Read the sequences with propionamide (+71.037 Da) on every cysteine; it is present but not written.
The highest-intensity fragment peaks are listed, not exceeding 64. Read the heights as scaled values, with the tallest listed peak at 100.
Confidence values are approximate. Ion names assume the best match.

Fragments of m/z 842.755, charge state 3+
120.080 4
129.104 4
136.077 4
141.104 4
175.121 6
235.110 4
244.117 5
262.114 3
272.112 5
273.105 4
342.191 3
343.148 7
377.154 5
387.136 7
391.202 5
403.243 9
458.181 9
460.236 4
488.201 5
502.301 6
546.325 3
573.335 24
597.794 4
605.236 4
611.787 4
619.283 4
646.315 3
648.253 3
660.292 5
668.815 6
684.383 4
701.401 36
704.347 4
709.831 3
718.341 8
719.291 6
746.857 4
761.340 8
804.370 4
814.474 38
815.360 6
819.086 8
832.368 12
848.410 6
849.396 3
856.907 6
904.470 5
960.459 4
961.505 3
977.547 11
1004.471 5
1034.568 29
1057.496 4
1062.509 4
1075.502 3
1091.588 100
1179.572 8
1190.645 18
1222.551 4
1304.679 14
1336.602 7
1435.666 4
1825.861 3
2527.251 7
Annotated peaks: 1091.588 is y(10); 814.474 is y(7); 701.401 is y(6); 1034.568 is y(9); 573.335 is y(5); 1190.645 is y(11); 1304.679 is y(12); 832.368 is b(7); 977.547 is y(8); 718.341 is b(12)++; 1179.572 is y(20)++; 387.136 is PCD internal; 1336.602 is b(11); 343.148 is b(3); 719.291 is b(6); 175.121 is y(1); 856.907 is b(15)++; 668.815 is b(11)++; 502.301 is y(4); 660.292 is b(11)-NH3++; 391.202 is KDF internal; 1004.471 is b(18)-NH3++; 141.104 is a(2); 605.236 is b(5); 611.787 is b(10)++; 960.459 is b(8); 1222.551 is b(10); 1057.496 is b(9)-H2O; 120.080 is imm(F); 804.370 is a(7); 1062.509 is b(19)++; 1435.666 is b(12); 136.077 is imm(Y); 746.857 is b(13)++; 709.831 is b(12)-NH3++; 1075.502 is b(9); 961.505 is y(17)++; 342.191 is y(6)-H2O++; 1825.861 is b(16)
Top candidate: APCDFNLKDFNVGGYIQAVLDR
Confidence in the match: very high
Mods: only the fixed ones; Elemental formula: C113H172N30O34S; Intensity explained: 77%

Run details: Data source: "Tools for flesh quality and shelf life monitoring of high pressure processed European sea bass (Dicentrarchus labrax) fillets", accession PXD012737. The sample is from Dicentrarchus labrax. Myofibrillar (Tris/DTT/SDS) or sarcoplasmic (Tris) muscle extracts, acrylamide alkylation, short-GeLC in-gel trypsin digestion, C18 cleanup; nanoLC ChromXP C18 45 min gradient, TripleTOF 5600, IDA library of pooled mixture then SWATH per pool. Recorded for this sample: run type: pooled QC. The peptides come from proteins digested with trypsin. Source instrument: TripleTOF 5600.